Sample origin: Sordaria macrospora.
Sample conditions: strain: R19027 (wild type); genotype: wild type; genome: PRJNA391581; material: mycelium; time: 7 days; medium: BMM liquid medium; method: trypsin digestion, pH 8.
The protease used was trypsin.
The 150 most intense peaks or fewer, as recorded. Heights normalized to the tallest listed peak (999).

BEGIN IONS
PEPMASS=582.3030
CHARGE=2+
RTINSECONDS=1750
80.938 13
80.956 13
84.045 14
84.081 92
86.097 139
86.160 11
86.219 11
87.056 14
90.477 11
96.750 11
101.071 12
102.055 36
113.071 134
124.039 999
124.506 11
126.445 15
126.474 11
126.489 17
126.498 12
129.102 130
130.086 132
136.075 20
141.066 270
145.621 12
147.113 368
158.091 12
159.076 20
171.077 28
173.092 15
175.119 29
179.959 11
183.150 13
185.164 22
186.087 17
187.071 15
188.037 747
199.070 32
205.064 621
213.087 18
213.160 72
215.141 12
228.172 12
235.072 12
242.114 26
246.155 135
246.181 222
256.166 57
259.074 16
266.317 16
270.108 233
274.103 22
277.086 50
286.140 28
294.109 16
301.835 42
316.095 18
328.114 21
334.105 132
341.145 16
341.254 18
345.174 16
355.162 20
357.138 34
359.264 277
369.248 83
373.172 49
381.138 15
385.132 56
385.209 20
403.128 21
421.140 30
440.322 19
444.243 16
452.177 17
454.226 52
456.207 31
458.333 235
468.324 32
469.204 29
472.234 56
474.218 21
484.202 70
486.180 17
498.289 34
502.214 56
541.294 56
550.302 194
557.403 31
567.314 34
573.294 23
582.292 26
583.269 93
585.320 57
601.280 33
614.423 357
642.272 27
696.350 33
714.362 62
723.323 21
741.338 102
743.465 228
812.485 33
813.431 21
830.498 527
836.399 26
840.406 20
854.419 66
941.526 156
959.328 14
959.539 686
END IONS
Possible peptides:
* GM(+15.99)ESEGVVLVK | high
Modifications: oxidation on M2
Error: +0.9 ppm
Explained intensity: 63%
Bond coverage: 9 of 10
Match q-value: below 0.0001
Protein match: Phosphoinositide phospholipase C (SMACR_07075, A0A8S8ZLH2)
Position in protein: 732-742
Organism: Sordaria macrospora
Fragment matches: immonium E-18 (84.045), immonium K-17 (84.081), immonium L/I (86.097), immonium E (102.055), y1-18 (129.102), y1-17 (130.086), b2-64 (141.066), y1 (147.113), int EG-28 (159.076), int VL-28 (185.164), int EG (187.071), b2 (205.064), int VL (213.160), y2-18 (228.172), y2 (246.181), int GVV (256.166), int M(+15.99)E-18 (259.074), b3-64 (270.108), int SEG (274.103), int M(+15.99)E (277.086), int EGV (286.140), b3-18 (316.095), b3 (334.105), y3-18 (341.254), b4-64 (357.138), y3 (359.264), int GVVL (369.248), int SEGV (373.172), int EGVV (385.209), b4-18 (403.128), b4 (421.140), y4-18 (440.322), y4 (458.333), b5-64 (486.180), p-64^2+ (550.302), y5 (557.403), p-18^2+ (573.294), y6 (614.423), b7-64 (642.272), b8-64 (741.338), y7 (743.465), y8-18 (812.485), y8 (830.498), b9-64 (854.419), y9-18 (941.526), y9 (959.539)